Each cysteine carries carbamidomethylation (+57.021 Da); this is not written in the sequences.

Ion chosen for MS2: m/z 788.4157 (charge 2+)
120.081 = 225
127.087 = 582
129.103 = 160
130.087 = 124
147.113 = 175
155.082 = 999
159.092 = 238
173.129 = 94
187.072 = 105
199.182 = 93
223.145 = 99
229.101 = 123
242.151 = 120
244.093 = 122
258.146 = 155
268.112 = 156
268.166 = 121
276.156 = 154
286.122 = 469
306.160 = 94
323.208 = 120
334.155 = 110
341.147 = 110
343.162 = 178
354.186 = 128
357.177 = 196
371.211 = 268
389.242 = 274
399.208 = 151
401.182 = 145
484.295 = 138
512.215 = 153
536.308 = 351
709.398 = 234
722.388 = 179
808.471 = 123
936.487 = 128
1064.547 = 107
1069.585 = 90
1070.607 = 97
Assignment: GPMLLQDVWFLEK
Confidence: very high, 99%
Elemental formula: C75H114N16O19S
Calculated mass: 1574.8167 Da
Share of listed intensity explained: 78%
Cleavages seen: 10 of 12
Precursor neutral mass: 1574.817 Da
Order not fixed by the main ion series: G1-P2, D7-V8
Marked peaks:
120.081 = 225 "Imm-F"
127.087 = 582 "a2"
129.103 = 160 "y1-H2O"
130.087 = 124 "y1-NH3"
147.113 = 175 "y1"
155.082 = 999 "b2"
159.092 = 238 "Imm-W"
173.129 = 94 "unassigned"
187.072 = 105 "unassigned"
199.182 = 93 "unassigned"
223.145 = 99 "unassigned"
229.101 = 123 "int. PM"
242.151 = 120 "int. LQ"
244.093 = 122 "int. QD"
258.146 = 155 "y2-H2O"
268.112 = 156 "b3-H2O"
268.166 = 121 "unassigned"
276.156 = 154 "y2"
286.122 = 469 "b3"
306.160 = 94 "int. WF-CO"
323.208 = 120 "unassigned"
334.155 = 110 "int. WF"
341.147 = 110 "unassigned"
343.162 = 178 "int. QDV"
354.186 = 128 "unassigned"
357.177 = 196 "int. LQD"
371.211 = 268 "a4"
389.242 = 274 "y3"
399.208 = 151 "b4"
401.182 = 145 "int. DVW"
484.295 = 138 "unassigned"
512.215 = 153 "unassigned"
536.308 = 351 "y4"
709.398 = 234 "unassigned"
722.388 = 179 "y5"
808.471 = 123 "unassigned"
936.487 = 128 "y7"
1064.547 = 107 "y8"
1069.585 = 90 "unassigned"
1070.607 = 97 "unassigned"

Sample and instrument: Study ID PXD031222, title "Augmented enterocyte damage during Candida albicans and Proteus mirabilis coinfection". Species listed for the study: Candida albicans and Proteus mirabilis HI4320. The sample: strain: HI4320; medium: KBM cell culture medium; treatment: none (unconditioned medium); time: 5 h. The protease used was trypsin. Measured on Q Exactive HF.